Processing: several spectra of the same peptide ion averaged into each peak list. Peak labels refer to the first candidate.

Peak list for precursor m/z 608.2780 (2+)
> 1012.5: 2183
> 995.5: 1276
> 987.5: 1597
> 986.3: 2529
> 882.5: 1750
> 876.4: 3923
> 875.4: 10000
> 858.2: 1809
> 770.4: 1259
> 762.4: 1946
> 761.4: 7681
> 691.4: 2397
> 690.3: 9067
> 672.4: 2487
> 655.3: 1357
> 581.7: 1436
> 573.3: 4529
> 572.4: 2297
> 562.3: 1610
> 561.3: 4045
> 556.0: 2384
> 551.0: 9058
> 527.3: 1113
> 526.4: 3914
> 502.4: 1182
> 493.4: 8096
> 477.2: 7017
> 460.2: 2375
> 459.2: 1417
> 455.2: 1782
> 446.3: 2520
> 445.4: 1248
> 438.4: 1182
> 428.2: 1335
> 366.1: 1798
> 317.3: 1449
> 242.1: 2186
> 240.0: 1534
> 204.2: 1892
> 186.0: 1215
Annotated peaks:
ion	m/z
y2	204.2
y3	317.3
y4	446.3
y5	561.3
y6	690.3
y7	761.4
y8	875.4
y8++	438.4
y9++	502.4
y10++	551.0
b4	455.2
b5	526.4
b6	655.3
b7	770.4
b9	1012.5
y4-H2O	428.2
y9-H2O++	493.4
b9-NH3	995.5
b5 iso1	527.3
y5 iso1	562.3
y6 iso1	691.4
y7 iso1	762.4
y8 iso1	876.4
Potential peptides:
#1 DPQNAEDELGK, probability 0.99
Modified residues: none; Chemical formula: C49H78N14O22; Monoisotopic mass: 1214.5415 Da; Share of listed intensity explained: 67%; Protein: Phosducin-like protein C2A9.09 (SPBC2A9.09, Q9Y7L1); Protein positions: 209-219; Organism: Schizosaccharomyces pombe; Order not shown by the fragments: G10-K11

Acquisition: Derived from Schizosaccharomyces pombe. Fragmentation mode: CID. Low-resolution MS/MS; allow 0.5 m/z on fragment masses.